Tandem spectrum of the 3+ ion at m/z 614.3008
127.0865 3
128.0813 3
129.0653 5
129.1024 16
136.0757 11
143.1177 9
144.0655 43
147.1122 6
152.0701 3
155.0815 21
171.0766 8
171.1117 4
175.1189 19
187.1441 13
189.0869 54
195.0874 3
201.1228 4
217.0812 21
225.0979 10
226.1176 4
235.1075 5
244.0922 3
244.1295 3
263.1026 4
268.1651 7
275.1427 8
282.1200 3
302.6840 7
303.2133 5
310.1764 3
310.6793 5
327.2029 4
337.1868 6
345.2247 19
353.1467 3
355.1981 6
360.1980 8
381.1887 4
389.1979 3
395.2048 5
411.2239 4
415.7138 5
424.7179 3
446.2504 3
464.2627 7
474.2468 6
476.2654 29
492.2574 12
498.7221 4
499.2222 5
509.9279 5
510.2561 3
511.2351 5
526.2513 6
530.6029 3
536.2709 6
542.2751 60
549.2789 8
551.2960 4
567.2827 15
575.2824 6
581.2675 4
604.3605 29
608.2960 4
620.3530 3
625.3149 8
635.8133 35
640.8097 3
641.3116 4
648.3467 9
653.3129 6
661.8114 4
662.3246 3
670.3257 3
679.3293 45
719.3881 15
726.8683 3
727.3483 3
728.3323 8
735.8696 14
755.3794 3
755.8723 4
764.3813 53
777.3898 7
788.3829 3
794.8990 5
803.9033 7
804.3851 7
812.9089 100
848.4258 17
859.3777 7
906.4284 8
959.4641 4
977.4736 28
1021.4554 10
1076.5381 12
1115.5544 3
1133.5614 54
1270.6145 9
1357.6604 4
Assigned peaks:
ion	m/z
y1	175.12
y3	345.22
y4	476.27
y5	604.36
y5²⁺	302.68
y6	719.39
y6²⁺	360.20
y7	848.43
y7²⁺	424.72
y8	977.47
y9	1076.54
y10	1133.56
y10²⁺	567.28
y11	1270.61
y11²⁺	635.81
y12	1357.66
y12²⁺	679.33
y13²⁺	735.87
y14²⁺	764.38
y14³⁺	509.93
y15²⁺	812.91
y15³⁺	542.28
b2	217.08
y7-H2O²⁺	415.71
y8-H2O	959.46
y10-H2O	1115.55
y12-H2O²⁺	670.33
y13-H2O²⁺	726.87
y14-H2O²⁺	755.38
y14-NH3²⁺	755.87
y15-H2O²⁺	803.90
b4-H2O	353.15
a2	189.09
parent-H2O³⁺	608.30
int(PG-CO)	127.09
int(GL-CO)	143.12
int(PG)	155.08
int(GL)	171.11
int(HG)	195.09
int(LS)	201.12
int(SH)	225.10
int(DK)	244.13
int(PGL)	268.17
int(SHG)	282.12
int(PGLS)	355.20
int(SHGV)	381.19
int(GLSH)	395.20
int(PGLSH)	492.26
int(PGLSHG)	549.28
Match: DTPGLSHGVEEDKMGIR (confidence 0.99)
Molecular formula: C76H125N23O28S; Share of listed intensity explained: 71%; Measured neutral mass: 1839.881 Da; Order not shown by the fragments: D1-T2, G15-I16

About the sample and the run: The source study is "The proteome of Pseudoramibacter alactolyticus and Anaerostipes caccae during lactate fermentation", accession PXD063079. Species in the dataset: Anaerostipes caccae and Pseudoramibacter alactolyticus. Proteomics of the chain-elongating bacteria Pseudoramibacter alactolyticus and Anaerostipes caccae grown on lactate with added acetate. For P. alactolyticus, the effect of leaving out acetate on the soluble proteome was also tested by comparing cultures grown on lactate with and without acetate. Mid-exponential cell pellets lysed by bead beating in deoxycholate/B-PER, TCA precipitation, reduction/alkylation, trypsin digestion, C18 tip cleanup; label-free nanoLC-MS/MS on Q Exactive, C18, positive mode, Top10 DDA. The sample: material: cells; time: mid-exponential phase. Proteins were digested with trypsin. Tandem mass spectra were obtained on Q Exactive by means of HCD fragmentation.